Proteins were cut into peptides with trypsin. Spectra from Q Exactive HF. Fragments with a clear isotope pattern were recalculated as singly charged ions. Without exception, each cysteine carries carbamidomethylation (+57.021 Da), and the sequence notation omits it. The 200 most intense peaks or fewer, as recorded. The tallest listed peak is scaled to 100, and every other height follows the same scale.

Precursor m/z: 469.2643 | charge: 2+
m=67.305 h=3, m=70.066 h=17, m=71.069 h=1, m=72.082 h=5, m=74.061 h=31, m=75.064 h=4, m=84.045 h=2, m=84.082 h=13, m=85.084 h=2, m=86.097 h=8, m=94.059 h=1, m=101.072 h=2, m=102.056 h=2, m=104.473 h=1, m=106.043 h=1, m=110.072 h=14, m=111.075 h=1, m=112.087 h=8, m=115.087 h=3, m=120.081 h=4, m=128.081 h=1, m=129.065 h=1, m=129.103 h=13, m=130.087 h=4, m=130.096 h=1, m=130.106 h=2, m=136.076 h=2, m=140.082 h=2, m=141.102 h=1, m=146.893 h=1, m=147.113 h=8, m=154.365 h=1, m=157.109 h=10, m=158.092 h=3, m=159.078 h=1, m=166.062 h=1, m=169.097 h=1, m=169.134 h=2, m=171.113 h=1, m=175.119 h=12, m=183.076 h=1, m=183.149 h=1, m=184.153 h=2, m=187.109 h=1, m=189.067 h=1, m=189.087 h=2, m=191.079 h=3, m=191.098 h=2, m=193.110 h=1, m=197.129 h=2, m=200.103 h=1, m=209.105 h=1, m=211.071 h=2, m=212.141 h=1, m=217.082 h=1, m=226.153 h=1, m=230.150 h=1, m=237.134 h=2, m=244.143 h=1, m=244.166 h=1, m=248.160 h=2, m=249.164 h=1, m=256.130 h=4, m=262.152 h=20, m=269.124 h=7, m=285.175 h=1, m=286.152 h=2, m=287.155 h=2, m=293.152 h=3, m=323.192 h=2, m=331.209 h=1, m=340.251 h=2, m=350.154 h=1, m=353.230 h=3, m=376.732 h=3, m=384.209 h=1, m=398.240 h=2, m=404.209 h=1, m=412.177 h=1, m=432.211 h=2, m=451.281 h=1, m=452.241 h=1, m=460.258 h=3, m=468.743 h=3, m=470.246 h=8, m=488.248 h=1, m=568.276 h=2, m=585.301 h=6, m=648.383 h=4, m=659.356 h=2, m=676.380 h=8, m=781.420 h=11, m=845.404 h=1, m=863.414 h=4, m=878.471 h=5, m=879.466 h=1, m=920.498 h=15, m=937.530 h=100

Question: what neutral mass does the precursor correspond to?
936.514 Da, found by subtracting 1.00728 from the m/z and multiplying the difference by 2.

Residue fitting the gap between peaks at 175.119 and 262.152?
It works out to 87.033, which fits serine (S) (residue mass 87.032).

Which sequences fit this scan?
RPVPPESR [95%]

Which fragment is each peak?
- 70.066: imm(P)
- 71.069: imm(P) isotope
- 72.082: imm(V)
- 84.045: imm(E-H2O)
- 102.056: imm(E)
- 112.087: imm(R-NH3)
- 157.109: y1-H2O+
- 158.092: y1-NH3+
- 175.119: y1+
- 237.134: b2-NH3+
- 244.143: y2-H2O+
- 262.152: y2+
- 293.152: y5++
- 353.230: b3+
- 460.258: prec-H2O++
- 488.248: y4+
- 568.276: y5-NH3+
- 585.301: y5+
- 648.383: a6+
- 659.356: b6-NH3+
- 676.380: b6+
- 781.420: y7+
- 937.530: prec+

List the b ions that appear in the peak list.
b3 and b6.

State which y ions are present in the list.
y1, y2, y4, y5 and y7.

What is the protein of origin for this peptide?
DUF881 domain-containing protein (SRIMR7_35855, A0ABY3ZDS9), residues 40 to 47.